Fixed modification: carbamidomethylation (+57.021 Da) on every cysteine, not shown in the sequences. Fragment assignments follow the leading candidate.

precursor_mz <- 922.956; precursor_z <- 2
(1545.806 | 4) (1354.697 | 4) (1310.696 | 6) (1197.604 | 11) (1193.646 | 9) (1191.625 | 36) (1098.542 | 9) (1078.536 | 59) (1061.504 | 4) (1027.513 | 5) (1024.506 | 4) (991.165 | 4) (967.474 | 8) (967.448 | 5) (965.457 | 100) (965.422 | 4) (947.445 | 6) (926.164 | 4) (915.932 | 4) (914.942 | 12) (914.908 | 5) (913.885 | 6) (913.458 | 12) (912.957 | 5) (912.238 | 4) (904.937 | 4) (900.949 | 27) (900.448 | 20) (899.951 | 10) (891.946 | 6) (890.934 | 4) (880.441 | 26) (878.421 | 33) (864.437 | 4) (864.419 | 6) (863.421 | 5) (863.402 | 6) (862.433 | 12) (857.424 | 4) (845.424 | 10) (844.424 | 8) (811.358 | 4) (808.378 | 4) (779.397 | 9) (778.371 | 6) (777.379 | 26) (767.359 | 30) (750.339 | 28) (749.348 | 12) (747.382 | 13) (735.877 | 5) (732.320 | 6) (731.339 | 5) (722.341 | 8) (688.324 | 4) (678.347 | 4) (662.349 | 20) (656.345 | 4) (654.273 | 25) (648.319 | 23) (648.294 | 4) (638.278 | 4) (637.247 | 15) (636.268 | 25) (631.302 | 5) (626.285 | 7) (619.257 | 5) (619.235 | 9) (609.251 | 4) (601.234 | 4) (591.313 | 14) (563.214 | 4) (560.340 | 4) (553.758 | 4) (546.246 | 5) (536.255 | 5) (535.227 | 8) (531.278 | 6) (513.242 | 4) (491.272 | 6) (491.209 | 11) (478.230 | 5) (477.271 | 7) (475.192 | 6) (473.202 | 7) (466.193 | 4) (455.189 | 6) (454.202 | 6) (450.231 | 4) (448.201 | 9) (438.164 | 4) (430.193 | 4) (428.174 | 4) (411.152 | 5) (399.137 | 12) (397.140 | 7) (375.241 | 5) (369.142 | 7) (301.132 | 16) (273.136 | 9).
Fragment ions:
375.241,y3 +LSR
591.313,y5 +TD
662.349,y6 +A
777.379,y7 +D
878.421,y8 +T
965.457,y9 +S
1078.536,y10 +I
1191.625,y11 +L
1354.697,y12 +Y
491.209,b5
654.273,b6 +Y
767.359,b7 +L
880.441,b8 +I
967.474,b9 +S
947.445,y9-H2O
1061.504,y10-NH3
473.202,b5-H2O
636.268,b6-H2O
637.247,b6-NH3
749.348,b7-H2O
750.339,b7-NH3
862.433,b8-H2O
863.421,b8-NH3
466.193,internal TSNY
478.230,internal SNYL
Candidate: STTSNYLISTDATDLSR
How sure: 99%
Theoretical neutral mass: 1843.8800 Da; Matched intensity: 50%; Bonds covered: 9 of 16; Precursor neutral mass: 1843.897 Da
Probably co-isolated: HYFSIVATSTNFGATTK (2+), giving b2 301.132, b3 448.201, y5 477.271, b4 535.227, b5 648.319, b6 747.382, y10 1027.513, y11 1098.542, y13 1310.696

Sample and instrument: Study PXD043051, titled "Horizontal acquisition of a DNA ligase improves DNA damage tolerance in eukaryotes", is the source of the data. The sample analysed here came from Adineta vaga. Recorded for this sample: material: whole animal soluble protein extract. Protein digestion was performed with trypsin. Acquisition was done on timsTOF Pro.